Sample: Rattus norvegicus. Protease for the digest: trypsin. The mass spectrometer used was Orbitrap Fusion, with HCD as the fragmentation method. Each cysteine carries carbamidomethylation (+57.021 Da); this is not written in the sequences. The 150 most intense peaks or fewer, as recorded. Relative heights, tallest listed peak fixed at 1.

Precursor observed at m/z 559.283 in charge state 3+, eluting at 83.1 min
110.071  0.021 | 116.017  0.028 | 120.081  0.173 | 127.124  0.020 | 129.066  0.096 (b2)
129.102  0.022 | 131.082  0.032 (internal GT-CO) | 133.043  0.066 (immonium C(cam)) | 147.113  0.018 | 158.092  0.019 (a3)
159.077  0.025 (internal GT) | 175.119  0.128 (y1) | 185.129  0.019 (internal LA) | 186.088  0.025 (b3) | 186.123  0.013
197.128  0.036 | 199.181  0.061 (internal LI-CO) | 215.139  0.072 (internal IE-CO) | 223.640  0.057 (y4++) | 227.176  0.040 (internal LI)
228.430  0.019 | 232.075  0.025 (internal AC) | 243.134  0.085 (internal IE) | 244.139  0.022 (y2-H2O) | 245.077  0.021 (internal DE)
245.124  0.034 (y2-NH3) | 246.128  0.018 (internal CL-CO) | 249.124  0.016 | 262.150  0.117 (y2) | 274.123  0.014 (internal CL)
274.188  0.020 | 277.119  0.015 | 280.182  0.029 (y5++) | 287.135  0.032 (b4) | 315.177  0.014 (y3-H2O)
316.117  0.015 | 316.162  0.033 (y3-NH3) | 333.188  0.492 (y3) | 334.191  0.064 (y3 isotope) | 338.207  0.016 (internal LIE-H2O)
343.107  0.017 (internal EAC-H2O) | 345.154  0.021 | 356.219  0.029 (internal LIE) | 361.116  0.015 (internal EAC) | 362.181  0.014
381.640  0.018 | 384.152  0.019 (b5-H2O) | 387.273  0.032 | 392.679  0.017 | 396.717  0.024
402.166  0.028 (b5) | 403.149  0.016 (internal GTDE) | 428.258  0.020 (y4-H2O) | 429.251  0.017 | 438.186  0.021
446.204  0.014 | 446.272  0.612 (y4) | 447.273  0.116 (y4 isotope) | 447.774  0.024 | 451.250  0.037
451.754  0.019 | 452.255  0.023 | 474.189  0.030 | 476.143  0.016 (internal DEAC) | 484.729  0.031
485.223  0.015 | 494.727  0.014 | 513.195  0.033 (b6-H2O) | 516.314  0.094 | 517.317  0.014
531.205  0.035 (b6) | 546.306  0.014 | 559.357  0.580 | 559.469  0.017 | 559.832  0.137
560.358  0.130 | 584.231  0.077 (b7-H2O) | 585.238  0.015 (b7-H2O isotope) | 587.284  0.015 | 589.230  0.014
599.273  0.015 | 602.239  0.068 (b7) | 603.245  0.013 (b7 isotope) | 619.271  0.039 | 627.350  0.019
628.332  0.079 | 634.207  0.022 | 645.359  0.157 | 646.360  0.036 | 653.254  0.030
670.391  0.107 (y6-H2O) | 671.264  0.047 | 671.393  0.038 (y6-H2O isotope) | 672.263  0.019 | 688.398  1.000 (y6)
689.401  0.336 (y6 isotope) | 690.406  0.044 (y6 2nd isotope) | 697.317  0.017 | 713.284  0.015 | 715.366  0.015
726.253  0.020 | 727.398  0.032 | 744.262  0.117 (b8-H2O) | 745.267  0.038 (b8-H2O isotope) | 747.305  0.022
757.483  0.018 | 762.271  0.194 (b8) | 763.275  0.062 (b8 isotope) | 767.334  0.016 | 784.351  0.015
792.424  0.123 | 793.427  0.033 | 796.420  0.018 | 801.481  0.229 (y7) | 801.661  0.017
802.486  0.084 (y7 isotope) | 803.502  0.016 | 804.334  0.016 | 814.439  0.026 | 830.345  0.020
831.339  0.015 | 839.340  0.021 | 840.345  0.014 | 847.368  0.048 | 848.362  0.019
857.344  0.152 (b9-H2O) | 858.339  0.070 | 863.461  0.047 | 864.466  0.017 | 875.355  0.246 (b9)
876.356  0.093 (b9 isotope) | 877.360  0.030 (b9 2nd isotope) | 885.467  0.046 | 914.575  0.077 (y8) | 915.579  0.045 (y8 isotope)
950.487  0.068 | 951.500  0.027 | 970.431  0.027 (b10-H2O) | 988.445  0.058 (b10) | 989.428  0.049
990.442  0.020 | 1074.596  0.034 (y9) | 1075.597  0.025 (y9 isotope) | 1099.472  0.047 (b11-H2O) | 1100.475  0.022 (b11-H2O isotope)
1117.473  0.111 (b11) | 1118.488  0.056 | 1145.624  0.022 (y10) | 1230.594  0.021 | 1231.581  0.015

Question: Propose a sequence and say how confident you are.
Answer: GAGTDEACLIEILASR, probability 99%

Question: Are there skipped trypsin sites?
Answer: No missed cleavages.